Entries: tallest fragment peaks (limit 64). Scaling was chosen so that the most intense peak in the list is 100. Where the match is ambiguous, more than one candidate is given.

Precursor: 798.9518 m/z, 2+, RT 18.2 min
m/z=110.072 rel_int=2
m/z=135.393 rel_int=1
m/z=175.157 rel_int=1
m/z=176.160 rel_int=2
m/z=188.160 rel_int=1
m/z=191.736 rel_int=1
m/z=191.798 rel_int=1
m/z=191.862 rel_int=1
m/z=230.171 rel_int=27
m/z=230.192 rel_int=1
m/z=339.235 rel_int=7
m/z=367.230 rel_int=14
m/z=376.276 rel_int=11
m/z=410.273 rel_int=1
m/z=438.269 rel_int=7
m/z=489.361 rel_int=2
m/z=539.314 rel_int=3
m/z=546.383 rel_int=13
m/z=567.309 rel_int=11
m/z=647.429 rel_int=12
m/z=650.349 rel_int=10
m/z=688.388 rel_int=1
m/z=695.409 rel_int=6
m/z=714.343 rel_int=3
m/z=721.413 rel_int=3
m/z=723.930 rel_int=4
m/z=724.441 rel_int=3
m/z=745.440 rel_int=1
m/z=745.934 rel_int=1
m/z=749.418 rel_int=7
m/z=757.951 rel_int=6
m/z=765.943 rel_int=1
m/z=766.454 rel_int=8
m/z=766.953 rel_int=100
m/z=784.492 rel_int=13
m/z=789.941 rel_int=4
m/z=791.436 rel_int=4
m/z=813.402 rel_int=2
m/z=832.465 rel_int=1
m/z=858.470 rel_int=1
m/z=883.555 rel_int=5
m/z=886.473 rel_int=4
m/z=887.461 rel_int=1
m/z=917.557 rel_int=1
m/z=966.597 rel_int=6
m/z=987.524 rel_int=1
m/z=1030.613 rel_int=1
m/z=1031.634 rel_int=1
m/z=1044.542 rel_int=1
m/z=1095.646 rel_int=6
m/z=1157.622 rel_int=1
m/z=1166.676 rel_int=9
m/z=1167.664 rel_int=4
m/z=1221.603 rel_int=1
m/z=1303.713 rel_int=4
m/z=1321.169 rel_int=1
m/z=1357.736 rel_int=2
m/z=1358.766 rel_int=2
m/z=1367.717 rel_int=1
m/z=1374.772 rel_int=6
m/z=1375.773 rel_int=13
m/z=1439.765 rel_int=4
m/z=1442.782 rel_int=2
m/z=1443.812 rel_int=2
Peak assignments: 110.072 imm. H | 230.171 intact tag | 339.235 a1+ | 367.230 b1+ | 376.276 y1+ | 410.273 a2+ | 438.269 b2+ | 489.361 y2+ | 539.314 a3+ | 546.383 y3+ | 567.309 b3+ | 647.429 y4+ | 650.349 b4-CH4SO+ | 714.343 b4+ | 749.418 b5-CH4SO+ | 766.953 prec-CH4SO++ | 784.492 y5+ | 789.941 prec-H2O++ | 883.555 y6+ | 886.473 b6-CH4SO+ | 966.597 y7-CH4SO+ | 987.524 b7-CH4SO+ | 1044.542 b8-CH4SO+ | 1157.622 b9-CH4SO+ | 1166.676 y9-CH4SO+
Likeliest peptide: [TMT6plex]-HAEM[Oxidation]VHTGLK[TMT6plex]
Assignment confidence: 99%
Formula: C64[13C]8H119N17[15N]2O19S
Monoisotopic mass: 1595.8859 Da
Explained intensity: 72%
Cleavages seen: 9 of 9
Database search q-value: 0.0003
Source protein: Adenylyl cyclase-associated protein 1 (CAP1, Q01518)

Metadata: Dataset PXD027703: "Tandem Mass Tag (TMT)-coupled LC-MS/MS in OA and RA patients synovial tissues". Species of origin: Homo sapiens. Sample details: run type: fraction series; material: synovial tissue; mixed groups: rheumatoid arthritis pools and osteoarthritis pools; extract: high pH reversed-phase peptide fraction. Peptides were produced with trypsin as the protease. The instrument was Q Exactive, and the fragmentation method was HCD.